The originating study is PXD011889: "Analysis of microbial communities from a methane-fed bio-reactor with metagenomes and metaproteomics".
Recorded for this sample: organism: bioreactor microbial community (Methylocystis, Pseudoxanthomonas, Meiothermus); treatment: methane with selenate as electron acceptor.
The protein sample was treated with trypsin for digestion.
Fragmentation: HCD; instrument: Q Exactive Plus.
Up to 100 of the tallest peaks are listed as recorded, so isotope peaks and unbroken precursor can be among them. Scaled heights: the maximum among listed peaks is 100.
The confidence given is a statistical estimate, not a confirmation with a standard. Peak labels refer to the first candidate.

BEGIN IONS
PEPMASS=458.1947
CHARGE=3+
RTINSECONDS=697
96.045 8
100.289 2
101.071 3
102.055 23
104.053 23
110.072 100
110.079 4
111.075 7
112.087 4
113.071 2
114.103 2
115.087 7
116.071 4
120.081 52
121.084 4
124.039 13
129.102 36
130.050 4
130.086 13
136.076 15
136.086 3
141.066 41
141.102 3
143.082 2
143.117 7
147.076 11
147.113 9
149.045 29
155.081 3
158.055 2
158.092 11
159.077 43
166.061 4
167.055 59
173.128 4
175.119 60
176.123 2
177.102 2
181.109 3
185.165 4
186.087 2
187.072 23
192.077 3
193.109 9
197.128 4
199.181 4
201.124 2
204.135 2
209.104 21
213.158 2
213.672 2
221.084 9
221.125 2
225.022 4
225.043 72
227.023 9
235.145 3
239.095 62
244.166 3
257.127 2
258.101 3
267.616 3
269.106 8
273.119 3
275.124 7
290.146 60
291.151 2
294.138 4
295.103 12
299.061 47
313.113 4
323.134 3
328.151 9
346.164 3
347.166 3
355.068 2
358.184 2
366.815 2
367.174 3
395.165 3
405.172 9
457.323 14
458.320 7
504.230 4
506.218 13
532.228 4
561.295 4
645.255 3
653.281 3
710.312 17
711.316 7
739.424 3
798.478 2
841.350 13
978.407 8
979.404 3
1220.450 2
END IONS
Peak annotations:
y1+	175.12
y2+	290.15
y3+	405.17
y4+	506.22
y5+	653.28
y6+	710.31
y7+	841.35
y8+	978.41
b2+	187.07
b4+	395.17
b5+	532.23
y1-NH3+	158.09
y2-NH3+	273.12
b6-H2O+	645.26
b6-H2O++	323.13
a2+	159.08
a4+	367.17
a5+	504.23
int. AH-CO	181.11
int. AH	209.10
int. HM	269.11
int. HH	275.12
int. AHH	346.16
immonium E	102.06
immonium M	104.05
immonium H	110.07
immonium R-NH3	112.09
immonium F	120.08
immonium H isotope	111.08
immonium F isotope	121.08
y1+ isotope	176.12
y2+ isotope	291.15
y6+ isotope	711.32
y8+ isotope	979.40
Assignment: GEAHHMGFTDDR
P(correct): 0.99
Modifications: none
Chemical formula: C56H81N19O20S
Monoisotopic mass: 1371.5626 Da
Intensity explained: 47%
Backbone bonds with an ion: 9 of 11
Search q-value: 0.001
Protein match: Methanethiol oxidase (F7D13_05165, A0ABX6EF99)
Neutral mass: 1371.562 Da
Residues whose order the peaks leave open: G1-E2, A3-H4